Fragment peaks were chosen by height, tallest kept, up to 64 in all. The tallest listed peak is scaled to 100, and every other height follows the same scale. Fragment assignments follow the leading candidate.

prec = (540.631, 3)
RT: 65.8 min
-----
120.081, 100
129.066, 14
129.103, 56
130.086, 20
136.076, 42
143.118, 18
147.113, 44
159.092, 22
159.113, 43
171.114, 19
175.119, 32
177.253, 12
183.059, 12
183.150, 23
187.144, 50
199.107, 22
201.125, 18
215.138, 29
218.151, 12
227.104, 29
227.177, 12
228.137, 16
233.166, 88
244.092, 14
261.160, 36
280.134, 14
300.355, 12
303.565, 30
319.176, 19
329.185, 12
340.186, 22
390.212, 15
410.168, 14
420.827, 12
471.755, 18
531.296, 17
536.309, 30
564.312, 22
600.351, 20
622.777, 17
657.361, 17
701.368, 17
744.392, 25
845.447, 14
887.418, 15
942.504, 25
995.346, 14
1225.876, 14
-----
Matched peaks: y1 175.12 | y3 319.18 | y4 390.21 | y6 600.35 | y7 657.36 | y7++ 329.19 | y8 744.39 | y9 845.45 | y10 942.50 | y10++ 471.76
Likeliest peptide: AAPELPVPTSGPLAGSR
Estimated probability: 0.99
Intensity explained: 16%
Cleavages seen: 8 of 16
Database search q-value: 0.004
Protein match: V-type proton ATPase subunit B, brain isoform (ATP6V1B2, P31408)
Measured neutral mass: 1618.871 Da
Residues the ladder does not order: A1-V7, P12-L13, G15-S16

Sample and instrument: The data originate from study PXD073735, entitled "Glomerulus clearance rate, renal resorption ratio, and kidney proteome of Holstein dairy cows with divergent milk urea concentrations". Sample origin: Bos taurus. Sample conditions: strain: German Holstein; material: kidney cortex and medulla; medium: total mixed ration, 15% crude protein. Proteins were subjected to digestion with trypsin. Source instrument: Q Exactive HF.